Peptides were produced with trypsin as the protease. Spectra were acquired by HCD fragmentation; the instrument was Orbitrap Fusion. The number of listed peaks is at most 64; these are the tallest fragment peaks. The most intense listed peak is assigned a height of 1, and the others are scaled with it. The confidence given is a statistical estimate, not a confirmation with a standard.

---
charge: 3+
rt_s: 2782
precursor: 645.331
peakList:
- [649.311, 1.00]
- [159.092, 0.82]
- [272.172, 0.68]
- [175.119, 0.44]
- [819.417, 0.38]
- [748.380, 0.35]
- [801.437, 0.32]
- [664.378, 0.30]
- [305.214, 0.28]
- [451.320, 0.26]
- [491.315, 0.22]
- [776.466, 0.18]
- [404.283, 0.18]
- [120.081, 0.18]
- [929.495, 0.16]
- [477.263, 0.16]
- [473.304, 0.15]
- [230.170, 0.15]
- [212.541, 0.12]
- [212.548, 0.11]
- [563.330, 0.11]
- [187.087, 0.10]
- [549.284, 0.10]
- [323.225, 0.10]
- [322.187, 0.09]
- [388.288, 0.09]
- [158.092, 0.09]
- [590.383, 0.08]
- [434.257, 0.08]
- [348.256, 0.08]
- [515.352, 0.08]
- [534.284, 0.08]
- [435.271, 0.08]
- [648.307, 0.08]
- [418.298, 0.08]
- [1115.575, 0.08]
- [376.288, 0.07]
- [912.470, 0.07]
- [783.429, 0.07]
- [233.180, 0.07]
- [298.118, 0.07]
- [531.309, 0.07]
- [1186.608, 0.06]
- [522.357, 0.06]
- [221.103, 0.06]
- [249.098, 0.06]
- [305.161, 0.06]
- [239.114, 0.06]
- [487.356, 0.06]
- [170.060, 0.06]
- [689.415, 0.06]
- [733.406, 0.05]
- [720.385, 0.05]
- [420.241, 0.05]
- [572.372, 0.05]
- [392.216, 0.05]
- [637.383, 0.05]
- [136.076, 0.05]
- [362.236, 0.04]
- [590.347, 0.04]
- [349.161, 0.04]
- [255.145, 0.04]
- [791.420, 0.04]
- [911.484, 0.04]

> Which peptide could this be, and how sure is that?
(+304.21)-GDGDVAWQHTQLFR
Reliability: very high, 99%
Runners-up: none found

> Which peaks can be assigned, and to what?
120.08 imm F | 158.09 y1-NH3+ | 159.09 imm W | 175.12 y1+ | 221.10 internal HT-H2O | 239.11 internal HT | 305.16 y2-NH3+ | 305.21 tag ion | 322.19 y2+ | 362.24 b1+ | 392.22 y6-H2O++ | 435.27 y3+ | 477.26 b2+ | 534.28 b3+ | 549.28 y8-H2O++ | 563.33 y4+ | 649.31 b4+ | 664.38 y5+ | 720.39 a5+ | 748.38 b5+ | 783.43 y6-H2O+ | 791.42 a6+ | 801.44 y6+ | 819.42 b6+ | 911.48 y7-H2O+ | 912.47 y7-NH3+ | 929.50 y7+ | 1115.58 y8+ | 1186.61 y9+

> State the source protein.
Peptide-N(4)-(N-acetyl-beta-glucosaminyl)asparagine amidase (Ngly1, Q5XI55), residues 618 to 631.

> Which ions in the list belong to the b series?
b1, b2, b3, b4, b5 and b6.

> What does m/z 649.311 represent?
The signal at m/z 649.311 corresponds to b4+, namely the first 4 residues (GDGD), charge 1+.